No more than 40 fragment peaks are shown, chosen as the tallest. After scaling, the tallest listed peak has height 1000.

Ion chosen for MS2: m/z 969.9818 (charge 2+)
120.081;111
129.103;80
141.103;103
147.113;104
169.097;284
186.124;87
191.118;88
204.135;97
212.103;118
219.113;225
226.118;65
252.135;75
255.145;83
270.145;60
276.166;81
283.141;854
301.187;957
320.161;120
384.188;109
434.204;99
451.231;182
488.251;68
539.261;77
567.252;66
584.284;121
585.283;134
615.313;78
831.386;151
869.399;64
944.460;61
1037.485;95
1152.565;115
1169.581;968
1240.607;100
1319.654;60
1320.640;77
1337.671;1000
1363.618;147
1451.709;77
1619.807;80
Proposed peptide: FATPANPAPQLSENGE(+14.02)PGK
Assignment confidence: 85%
Alternative assignments: something else (15%)
Theoretical neutral mass: 1937.9483 Da | Error: +0.4 ppm | Bond coverage: 11 of 18 | Protein: GTPase Obg (obg, P20964) | Measured neutral mass: 1937.949 Da | Residues the ladder does not order: F1-A2, P4-A5, P9-L11, S12-E13, N14-E16
Annotated peaks: 120.081 immonium F, 129.103 y1-H2O, 141.103 internal-PA-CO, 147.113 y1, 169.097 internal-PA, 186.124 y2-H2O, 191.118 a2, 204.135 y2, 212.103 internal-NP, 219.113 b2, 226.118 internal-PQ, 252.135 internal-ATP-H2O, 270.145 internal-ATP, 283.141 internal-PAN, 301.187 y3, 320.161 b3, 384.188 internal-TPAN, 451.231 internal-PANPA, 488.251 b5, 584.284 b6-H2O, 615.313 y6, 831.386 y8, 1152.565 y11-NH3, 1169.581 y11, 1240.607 y12, 1319.654 y13-H2O, 1320.640 y13-NH3, 1337.671 y13, 1451.709 y14, 1619.807 y16

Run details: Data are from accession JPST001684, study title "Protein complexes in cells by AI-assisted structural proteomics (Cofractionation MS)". Sample source (organism): Bacillus subtilis subsp. subtilis str. 168. Conditions of this sample: strain: 168. Proteins were cut into peptides with trypsin. The spectra were recorded on Q Exactive.